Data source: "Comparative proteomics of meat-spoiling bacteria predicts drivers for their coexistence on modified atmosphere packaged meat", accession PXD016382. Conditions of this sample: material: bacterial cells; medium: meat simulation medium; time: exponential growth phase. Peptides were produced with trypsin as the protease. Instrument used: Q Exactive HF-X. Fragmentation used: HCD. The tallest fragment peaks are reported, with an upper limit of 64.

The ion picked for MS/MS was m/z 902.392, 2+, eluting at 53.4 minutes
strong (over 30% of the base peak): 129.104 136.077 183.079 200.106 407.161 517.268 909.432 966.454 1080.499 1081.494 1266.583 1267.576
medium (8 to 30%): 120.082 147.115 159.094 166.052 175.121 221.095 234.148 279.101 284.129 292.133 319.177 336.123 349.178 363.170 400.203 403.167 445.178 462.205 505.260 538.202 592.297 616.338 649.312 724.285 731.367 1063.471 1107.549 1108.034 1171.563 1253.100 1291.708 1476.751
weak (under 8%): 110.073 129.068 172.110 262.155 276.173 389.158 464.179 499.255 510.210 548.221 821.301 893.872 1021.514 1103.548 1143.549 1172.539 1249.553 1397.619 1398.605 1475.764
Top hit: AGYDMWNGPYGSWGSR
Confidence: 99%
Also possible: none close
Formula: C81H106N22O24S
Bonds covered: 13 of 15
Species: Leuconostoc gelidum
Precursor neutral mass: 1802.769 Da
Order taken from the database: A1-G2, P9-Y10
Peak annotations: 175.12 = y1, 262.16 = y2, 319.18 = y3, 505.26 = y4, 592.30 = y5, 649.31 = y6, 909.43 = y8, 966.45 = y9, 1080.50 = y10, 1266.58 = y11, 1397.62 = y12, 129.07 = b2, 292.13 = b3, 407.16 = b4, 538.20 = b5, 724.29 = b6, 1063.47 = y10-NH3, 1249.55 = y11-NH3, 821.30 = b7-NH3, 510.21 = a5, 893.87 = prec-NH3++, 336.12 = internal GYD, 136.08 = immonium Y, 159.09 = immonium W, 1081.49 = y10 M+1, 1267.58 = y11 M+1
Probable co-eluting peptide: AQYGAGDSSDFKPYLEELDVPADSK (3+), giving 147.12 = y1, 200.11 = b2, 234.15 = y2, 349.18 = y3, 363.17 = b3, 517.27 = y5, 616.34 = y6, 731.37 = y7